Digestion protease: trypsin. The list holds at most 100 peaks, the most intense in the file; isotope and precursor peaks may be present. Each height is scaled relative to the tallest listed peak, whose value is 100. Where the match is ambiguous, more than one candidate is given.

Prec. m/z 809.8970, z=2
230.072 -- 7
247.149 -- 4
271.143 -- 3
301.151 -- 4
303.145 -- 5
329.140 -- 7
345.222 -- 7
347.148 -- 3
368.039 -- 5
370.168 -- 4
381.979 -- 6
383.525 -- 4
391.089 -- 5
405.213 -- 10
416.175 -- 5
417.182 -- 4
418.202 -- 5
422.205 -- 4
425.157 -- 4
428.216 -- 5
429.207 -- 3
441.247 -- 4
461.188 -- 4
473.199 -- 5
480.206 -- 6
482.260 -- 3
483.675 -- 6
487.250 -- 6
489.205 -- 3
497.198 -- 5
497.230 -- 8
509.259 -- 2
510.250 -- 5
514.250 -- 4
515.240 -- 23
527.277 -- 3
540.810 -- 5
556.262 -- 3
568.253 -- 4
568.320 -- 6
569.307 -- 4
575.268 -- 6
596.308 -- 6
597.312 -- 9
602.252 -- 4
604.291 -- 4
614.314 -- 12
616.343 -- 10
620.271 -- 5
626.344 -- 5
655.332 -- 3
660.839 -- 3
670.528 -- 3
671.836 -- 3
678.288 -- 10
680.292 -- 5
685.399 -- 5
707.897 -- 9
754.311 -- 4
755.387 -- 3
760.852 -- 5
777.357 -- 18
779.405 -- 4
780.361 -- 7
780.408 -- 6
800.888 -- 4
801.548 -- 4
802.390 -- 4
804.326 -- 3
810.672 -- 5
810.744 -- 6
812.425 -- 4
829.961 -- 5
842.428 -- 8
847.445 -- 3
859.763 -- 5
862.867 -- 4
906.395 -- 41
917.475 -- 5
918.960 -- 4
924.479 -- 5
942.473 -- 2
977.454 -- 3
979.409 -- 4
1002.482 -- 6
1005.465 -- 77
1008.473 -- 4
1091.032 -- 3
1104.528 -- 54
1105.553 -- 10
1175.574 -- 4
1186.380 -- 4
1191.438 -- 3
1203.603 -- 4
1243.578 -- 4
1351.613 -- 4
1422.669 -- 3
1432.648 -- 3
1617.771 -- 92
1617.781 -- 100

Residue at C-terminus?
Arginine, symbol R.

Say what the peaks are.
418.202 y4, 678.288 y6, 777.357 y7, 906.395 y8, 1005.465 y9, 1104.528 y10, 1203.603 y11, 1432.648 y13, 301.151 b3, 416.175 b4, 515.240 b5, 614.314 b6, 842.428 b8, 497.230 b5-H2O, 596.308 b6-H2O, 924.479 b9-NH3, 487.250 a5, 800.888 precursor-H2O^2+, 417.182 int. VMEG, 428.216 int. VNDV

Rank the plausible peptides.
SVNDVVVEVMEGDAR
Posterior probability: 99%
Runners-up: n/a

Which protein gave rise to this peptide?
Universal stress protein A-like protein (LOC104244169, A0A1U7Y7A6, Nicotiana sylvestris), residues 95 to 109.

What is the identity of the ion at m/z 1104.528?
m/z 1104.528 represents y10, namely the last 10 residues (VVEVMEGDAR), charge 1+.

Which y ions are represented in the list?
y4, y6, y7, y8, y9, y10, y11 and y13.